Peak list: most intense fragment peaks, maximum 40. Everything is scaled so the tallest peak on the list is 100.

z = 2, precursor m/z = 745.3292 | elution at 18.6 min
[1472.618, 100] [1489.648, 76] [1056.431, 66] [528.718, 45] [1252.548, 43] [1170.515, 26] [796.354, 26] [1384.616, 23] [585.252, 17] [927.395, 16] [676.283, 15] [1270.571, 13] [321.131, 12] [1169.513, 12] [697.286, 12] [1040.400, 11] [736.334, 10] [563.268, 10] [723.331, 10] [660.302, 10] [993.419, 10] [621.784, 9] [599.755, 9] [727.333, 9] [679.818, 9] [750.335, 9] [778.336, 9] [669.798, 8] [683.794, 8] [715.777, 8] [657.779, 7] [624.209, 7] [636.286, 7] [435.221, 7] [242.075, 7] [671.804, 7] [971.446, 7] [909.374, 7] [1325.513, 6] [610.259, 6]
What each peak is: {"563.268": "y5", "610.259": "b6", "697.286": "b7", "796.354": "b8", "927.395": "b9", "1056.431": "b10", "528.718": "b10++", "1169.513": "b11", "1270.571": "b12", "1384.616": "b13", "657.779": "y12-NH3++", "778.336": "b8-H2O", "909.374": "b9-H2O", "1252.548": "b12-H2O", "683.794": "b13-H2O++", "736.334": "p-H2O++", "1489.648": "p"}
Ranked matches:
1. ASHEANSVMEITNS, 99%
Elemental formula: C59H96N18O25S
Monoisotopic mass: 1488.6515 Da
Error: -5.1 ppm
Explained intensity: 55%
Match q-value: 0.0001
Source protein: Tubulin alpha chain (PDIGIT_LOCUS4199, A0A9W4XSH8)
Residues: 379-392
Organism: Periconia digitata

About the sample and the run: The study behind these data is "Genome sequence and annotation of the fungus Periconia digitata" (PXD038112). Organism: Periconia digitata. The sample: strain: Y3 (CNCM I-4278); material: mycelium. The sample was digested using trypsin. Acquisition was done on timsTOF Pro.